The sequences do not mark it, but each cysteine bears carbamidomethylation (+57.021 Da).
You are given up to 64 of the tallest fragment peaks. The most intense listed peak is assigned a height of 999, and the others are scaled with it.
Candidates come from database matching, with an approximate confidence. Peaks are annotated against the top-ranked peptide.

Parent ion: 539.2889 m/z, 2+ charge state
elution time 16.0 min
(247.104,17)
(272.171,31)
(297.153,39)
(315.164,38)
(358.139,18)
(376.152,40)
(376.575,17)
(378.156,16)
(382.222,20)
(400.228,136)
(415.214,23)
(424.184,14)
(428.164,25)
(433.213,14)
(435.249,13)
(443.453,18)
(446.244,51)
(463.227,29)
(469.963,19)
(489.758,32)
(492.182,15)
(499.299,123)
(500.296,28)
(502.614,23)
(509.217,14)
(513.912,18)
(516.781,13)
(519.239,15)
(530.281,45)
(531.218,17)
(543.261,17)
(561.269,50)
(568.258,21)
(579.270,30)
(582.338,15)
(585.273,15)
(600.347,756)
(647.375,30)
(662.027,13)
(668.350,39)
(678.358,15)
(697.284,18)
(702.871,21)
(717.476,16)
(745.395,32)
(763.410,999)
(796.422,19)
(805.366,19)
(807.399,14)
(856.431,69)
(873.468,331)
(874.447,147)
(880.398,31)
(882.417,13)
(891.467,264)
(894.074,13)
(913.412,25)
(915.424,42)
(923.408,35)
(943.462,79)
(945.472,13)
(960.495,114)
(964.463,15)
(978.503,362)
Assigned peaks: {"y2": 272.17, "b3-H2O": 297.15, "b3": 315.16, "y3-H2O": 382.22, "y3": 400.23, "y7++": 446.24, "y8++": 489.76, "y4": 499.30, "precursor-H2O++": 530.28, "b5-H2O": 561.27, "b5": 579.27, "y5-H2O": 582.34, "y5": 600.35, "b6": 678.36, "y6-H2O": 745.40, "y6": 763.41, "y7-H2O": 873.47, "y7-NH3": 874.45, "y7": 891.47, "y8-H2O": 960.50, "y8": 978.50}
Top hit: VSQYTVQPR (0.99)
Mods: none; Chemical formula: C47H76N14O15; Theoretical neutral mass: 1076.5615 Da; Matched intensity: 79%; Backbone bonds with an ion: 7 of 8; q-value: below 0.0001; Observed mass: 1076.563 Da; Residues the ladder does not order: P8-R9

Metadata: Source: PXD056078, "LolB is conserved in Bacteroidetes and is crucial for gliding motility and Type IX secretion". Organism of origin: Flavobacterium johnsoniae. Cleavage enzyme: trypsin. Data acquired on timsTOF Pro.